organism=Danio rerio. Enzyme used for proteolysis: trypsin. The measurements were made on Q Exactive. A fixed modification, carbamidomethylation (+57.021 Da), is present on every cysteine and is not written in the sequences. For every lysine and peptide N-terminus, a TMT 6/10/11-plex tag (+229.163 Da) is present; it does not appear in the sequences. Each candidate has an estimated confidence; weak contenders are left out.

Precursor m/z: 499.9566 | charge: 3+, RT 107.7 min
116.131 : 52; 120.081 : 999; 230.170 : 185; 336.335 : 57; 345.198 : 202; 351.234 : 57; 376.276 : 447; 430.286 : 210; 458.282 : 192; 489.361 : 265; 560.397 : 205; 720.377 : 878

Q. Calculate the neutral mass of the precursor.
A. The m/z less the proton mass (1.00728), all multiplied by 3, is 1496.848 Da.

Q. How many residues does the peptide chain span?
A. A total of 9 residues.

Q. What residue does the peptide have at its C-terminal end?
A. Lysine (K).

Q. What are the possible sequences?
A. DIFDFAALK, fairly high

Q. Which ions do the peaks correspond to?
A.
Imm-F	120.081
tag ion	230.170
b1	345.198
y1	376.276
a2	430.286
b2	458.282
y2	489.361
y3	560.397
b4	720.377